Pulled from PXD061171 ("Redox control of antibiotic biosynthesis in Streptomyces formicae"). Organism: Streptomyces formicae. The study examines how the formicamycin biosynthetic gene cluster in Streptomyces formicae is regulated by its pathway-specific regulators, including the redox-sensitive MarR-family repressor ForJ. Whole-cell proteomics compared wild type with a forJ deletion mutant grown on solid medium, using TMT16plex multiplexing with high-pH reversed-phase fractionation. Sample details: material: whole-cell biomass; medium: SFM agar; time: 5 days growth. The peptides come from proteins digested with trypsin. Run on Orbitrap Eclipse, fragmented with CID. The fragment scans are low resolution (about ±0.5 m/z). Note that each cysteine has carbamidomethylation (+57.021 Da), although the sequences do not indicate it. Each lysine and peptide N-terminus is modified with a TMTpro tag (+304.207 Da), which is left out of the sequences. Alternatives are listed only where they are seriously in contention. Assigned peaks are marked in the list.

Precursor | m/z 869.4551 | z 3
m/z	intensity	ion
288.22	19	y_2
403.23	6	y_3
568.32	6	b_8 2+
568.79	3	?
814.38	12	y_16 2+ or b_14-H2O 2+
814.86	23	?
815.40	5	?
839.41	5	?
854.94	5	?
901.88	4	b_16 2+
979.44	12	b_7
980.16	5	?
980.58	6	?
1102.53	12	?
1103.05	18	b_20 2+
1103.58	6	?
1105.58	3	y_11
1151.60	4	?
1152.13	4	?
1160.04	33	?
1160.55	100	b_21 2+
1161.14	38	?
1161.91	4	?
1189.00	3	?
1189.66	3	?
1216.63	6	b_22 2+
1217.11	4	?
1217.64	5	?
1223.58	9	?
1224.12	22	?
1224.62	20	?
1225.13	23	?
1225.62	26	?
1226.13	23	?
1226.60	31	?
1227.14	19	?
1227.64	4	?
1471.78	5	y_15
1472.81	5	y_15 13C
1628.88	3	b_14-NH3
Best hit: GVCAATDRPVVASGGVSSLDDLR (90%)
Molecular formula: C102[13C]7H185N31[15N]2O38S
Theoretical neutral mass: 2605.3455 Da
Precursor mass error: -0.8 ppm
Intensity explained: 37%
Backbone bonds with an ion: 7 of 22
Source protein: Phosphoribosyl isomerase A (priA, A0A291Q6C7)
Location: 184-206
Organism: Streptomyces formicae
Precursor neutral mass: 2605.343 Da